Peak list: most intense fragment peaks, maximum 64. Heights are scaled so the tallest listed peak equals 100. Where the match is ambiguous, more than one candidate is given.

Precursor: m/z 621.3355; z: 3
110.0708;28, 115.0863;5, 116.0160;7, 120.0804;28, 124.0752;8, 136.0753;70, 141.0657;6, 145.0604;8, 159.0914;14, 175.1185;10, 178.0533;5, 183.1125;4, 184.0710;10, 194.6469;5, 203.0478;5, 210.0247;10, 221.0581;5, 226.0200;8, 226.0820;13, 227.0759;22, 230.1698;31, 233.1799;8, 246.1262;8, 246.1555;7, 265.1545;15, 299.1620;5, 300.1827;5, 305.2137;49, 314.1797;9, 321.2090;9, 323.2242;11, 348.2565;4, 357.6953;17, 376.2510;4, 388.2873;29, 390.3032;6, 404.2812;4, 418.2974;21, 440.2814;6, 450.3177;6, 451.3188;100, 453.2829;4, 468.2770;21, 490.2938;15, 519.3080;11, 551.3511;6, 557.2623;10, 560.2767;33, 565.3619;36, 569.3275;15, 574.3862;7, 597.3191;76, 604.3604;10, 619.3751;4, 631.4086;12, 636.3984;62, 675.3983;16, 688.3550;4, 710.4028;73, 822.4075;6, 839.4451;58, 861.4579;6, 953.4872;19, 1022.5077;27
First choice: (tmtpro)-YEIENC(cam)LANK(tmtpro) (very strong)
PTMs: a TMTpro tag on the N-terminus, carbamidomethylation on C6 and a TMTpro tag on K10
Error: -2.9 ppm
Matched intensity: 51%
Cleavages seen: 8 of 9
Precursor neutral mass: 1860.985 Da
Order taken from the database: C6-L7
Peak assignments: 136.0753 = Y immonium; 305.2137 = intact tag; 440.2814 = a1; 451.3188 = y1; 468.2770 = b1; 565.3619 = y2; 569.3275 = a2; 597.3191 = b2; 619.3751 = y3-NH3; 636.3984 = y3; 710.4028 = b3; 839.4451 = b4; 953.4872 = b5

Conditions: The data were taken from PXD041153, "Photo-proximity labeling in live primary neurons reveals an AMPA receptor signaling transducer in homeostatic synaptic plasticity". Derived from Rattus norvegicus. Experimental condition: material: primary neurons. Digestion protease: trypsin. Run on Orbitrap Exploris 480. Fragments with a clear isotope pattern were recalculated as singly charged ions.